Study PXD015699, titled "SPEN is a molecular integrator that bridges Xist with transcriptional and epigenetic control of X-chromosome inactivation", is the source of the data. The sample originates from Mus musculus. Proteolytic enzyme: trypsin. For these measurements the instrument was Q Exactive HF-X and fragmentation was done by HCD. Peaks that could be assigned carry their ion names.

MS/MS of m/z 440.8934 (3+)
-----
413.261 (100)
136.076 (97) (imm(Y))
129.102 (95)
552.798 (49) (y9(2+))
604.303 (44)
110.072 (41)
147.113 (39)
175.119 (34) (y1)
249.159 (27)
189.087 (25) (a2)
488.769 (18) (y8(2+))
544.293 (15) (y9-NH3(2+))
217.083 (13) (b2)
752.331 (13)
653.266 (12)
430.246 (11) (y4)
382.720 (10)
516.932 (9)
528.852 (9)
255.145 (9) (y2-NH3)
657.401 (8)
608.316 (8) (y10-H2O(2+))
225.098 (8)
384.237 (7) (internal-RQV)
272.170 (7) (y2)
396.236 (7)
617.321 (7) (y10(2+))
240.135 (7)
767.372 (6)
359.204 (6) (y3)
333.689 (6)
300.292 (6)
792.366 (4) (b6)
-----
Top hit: SEQYRQVASPR (prob. 99%)
Mods: none | Chemical formula: C55H89N19O19 | Matched intensity: 41% | Cleavages seen: 8 of 10 | Source protein: Zinc finger protein ZIC 2 (Zic2, Q62520) | Position in protein: 192-202 | Neutral mass: 1319.658 Da